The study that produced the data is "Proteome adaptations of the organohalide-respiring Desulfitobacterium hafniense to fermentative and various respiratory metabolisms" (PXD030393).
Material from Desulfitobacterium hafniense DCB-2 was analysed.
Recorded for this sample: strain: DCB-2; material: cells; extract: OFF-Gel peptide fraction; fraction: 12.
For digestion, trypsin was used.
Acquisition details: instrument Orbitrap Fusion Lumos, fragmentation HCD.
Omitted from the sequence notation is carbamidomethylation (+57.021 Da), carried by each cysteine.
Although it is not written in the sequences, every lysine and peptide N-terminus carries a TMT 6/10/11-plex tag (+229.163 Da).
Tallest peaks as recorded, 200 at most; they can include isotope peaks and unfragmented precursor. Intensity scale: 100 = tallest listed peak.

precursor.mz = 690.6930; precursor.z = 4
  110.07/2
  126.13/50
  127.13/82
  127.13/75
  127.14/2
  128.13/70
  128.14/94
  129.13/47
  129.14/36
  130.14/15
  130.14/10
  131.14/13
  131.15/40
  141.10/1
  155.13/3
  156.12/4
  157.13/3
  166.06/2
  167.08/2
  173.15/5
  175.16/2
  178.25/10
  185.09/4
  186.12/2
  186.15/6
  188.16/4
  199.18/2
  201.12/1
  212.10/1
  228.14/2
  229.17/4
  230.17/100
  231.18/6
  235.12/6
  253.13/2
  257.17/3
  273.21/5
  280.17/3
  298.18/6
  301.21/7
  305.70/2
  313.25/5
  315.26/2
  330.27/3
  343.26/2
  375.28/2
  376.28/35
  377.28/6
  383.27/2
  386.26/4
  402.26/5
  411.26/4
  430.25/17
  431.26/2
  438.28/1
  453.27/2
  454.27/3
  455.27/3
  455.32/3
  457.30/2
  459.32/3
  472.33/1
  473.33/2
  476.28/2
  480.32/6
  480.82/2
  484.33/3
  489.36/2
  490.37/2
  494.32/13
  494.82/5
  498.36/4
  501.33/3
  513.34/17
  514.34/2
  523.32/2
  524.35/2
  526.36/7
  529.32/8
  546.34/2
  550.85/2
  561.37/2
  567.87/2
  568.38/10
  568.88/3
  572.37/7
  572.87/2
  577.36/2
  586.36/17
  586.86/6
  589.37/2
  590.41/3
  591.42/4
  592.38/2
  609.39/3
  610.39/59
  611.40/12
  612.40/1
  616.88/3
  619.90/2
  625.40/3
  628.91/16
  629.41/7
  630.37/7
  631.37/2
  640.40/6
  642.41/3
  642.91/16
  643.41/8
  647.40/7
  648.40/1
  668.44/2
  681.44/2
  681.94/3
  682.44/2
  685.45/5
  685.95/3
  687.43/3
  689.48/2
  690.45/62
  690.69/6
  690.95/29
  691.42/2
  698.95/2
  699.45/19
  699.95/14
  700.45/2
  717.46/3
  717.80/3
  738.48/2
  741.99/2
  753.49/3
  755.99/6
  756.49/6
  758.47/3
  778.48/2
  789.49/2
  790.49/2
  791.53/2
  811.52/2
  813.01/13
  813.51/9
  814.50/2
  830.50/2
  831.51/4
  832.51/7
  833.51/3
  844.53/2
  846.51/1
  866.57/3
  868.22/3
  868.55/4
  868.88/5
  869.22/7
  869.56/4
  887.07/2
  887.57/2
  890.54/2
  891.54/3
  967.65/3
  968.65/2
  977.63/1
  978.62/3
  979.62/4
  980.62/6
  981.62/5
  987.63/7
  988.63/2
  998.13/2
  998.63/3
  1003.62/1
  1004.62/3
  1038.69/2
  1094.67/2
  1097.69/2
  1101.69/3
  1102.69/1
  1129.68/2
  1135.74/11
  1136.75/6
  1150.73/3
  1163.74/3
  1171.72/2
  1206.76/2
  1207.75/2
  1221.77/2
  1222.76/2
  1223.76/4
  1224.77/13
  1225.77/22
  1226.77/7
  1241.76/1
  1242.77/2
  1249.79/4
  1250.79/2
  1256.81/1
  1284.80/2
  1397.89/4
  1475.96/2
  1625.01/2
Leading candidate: AEVTKPSILINPAKPHK
P(correct): 99%
Calculated monoisotopic mass: 2758.7244 Da; Backbone bonds with an ion: 15 of 16; From protein: 4Fe-4S ferredoxin iron-sulfur binding domain protein (Dhaf_3470, B8FQ27); Organism: Desulfitobacterium hafniense; Order taken from the database: P6-S7
Assignments:
230.17	whole tag
128.14	tag reporter
127.13	tag reporter
127.13	tag reporter
128.13	tag reporter
610.39	y3
126.13	tag reporter
129.13	tag reporter
131.15	tag reporter
129.14	tag reporter
376.28	y1
699.45	b9 2+
513.34	y2
430.25	b2
586.36	b7 2+
642.91	b8 2+
130.14	tag reporter
699.95	b9 2+ isotope
494.32	b5 2+
131.14	tag reporter
813.01	b11 2+
611.40	y3 isotope
1135.74	y6
130.14	tag reporter
568.38	y6 2+
813.51	b11 2+ isotope
529.32	b3
643.41	int. TKPS
630.37	b4
526.36	int. PAK
987.63	b5
301.21	b1
298.18	int. PSI
235.12	int. PH
586.86	b7 2+ isotope
755.99	b10 2+
756.49	b10 2+ isotope
231.18	whole tag isotope
377.28	y1 isotope
690.69	parent 4+
1136.75	y6 isotope
640.40	int. NPAK
494.82	b5 2+ isotope
273.21	a1
402.26	a2
1249.79	y7
411.26	int. PSIL
185.09	int. PS
1397.89	b9
280.17	int. PSI-H2O
257.17	y2 2+
681.94	y8 2+
501.33	a3
717.46	b14 3+
625.40	y7 2+
484.33	y4 2+
616.88	y7-NH3 2+
687.43	int. EVTK
455.32	int. KP
717.80	b14 3+ isotope
459.32	int. TK
967.65	y4
568.88	y6 2+ isotope
738.48	y9 2+
577.36	b7-H2O 2+
682.44	y8 2+ isotope
1038.69	y5
167.08	int. PS-H2O
700.45	b9 2+ 2nd isotope
524.35	int. PSILI
592.38	y3-H2O
631.37	b4 isotope
988.63	b5 isotope
1284.80	b8
305.70	y3 2+
1221.77	y16-NH3 2+
1625.01	b11
1475.96	y9
887.57	y12 2+ isotope
431.26	b2 isotope
968.65	y4 isotope
514.34	y2 isotope
110.07	imm(H)
1171.72	b7
228.14	int. IN
127.14	tag reporter
1250.79	y7 isotope
887.07	y12 2+
1256.81	a8
212.10	int. NP
201.12	int. VT
612.40	y3 2nd isotope